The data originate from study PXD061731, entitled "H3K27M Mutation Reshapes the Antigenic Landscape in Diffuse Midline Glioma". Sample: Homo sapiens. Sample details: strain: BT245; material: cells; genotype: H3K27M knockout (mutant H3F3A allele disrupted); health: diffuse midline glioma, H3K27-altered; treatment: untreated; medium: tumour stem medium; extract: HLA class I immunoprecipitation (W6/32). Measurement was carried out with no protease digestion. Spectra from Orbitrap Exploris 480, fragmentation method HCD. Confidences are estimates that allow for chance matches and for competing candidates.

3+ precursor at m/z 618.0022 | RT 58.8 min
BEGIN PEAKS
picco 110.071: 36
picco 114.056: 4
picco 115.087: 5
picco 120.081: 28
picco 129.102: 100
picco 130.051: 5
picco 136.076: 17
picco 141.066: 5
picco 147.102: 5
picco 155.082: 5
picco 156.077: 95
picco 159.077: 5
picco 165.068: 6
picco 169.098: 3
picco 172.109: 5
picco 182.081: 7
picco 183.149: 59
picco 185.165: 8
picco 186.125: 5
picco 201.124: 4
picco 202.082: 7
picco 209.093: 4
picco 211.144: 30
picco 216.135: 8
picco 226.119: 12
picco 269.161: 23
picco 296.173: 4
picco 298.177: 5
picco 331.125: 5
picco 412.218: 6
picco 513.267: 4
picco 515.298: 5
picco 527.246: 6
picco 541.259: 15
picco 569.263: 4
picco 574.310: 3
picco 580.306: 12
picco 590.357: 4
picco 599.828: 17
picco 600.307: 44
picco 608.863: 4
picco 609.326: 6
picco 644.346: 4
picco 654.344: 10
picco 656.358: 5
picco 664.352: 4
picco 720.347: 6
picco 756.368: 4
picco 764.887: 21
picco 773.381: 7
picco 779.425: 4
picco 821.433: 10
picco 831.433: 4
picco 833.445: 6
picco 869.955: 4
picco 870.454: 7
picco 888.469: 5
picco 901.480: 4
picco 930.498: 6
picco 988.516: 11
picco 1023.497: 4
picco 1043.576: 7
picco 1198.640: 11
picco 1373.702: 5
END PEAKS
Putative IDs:
  LPISNEPISKEEFVIH: firm, 99%
Elemental formula: C85H134N20O26
Theoretical neutral mass: 1850.9778 Da
Error: +3.8 ppm
Matched intensity: 58%
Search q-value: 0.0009
Taxon: Homo sapiens
Measured neutral mass: 1850.985 Da
Labelled peaks:
* 156.077 = y1
* 183.149 = a2
* 110.071 = immonium H
* 211.144 = b2
* 120.081 = immonium F
* 269.161 = y2
* 764.887 = y13^2+
* 599.828 = y10^2+
* 541.259 = internal PISNE
* 580.306 = y15^3+
* 988.516 = y8
* 1198.640 = y10
* 821.433 = y14^2+
* 654.344 = b6
* 216.135 = internal SK
* 202.082 = internal SN
* 773.381 = y6
* 870.454 = y15^2+ isotope
* 412.218 = internal PISN
* 515.298 = y4
* 298.177 = internal PIS
* 331.125 = internal SNE
* 201.124 = internal IS
* 901.480 = y7
* 644.346 = y5
* 664.352 = y11^2+
* 756.368 = y13-17^2+
* 869.955 = y15^2+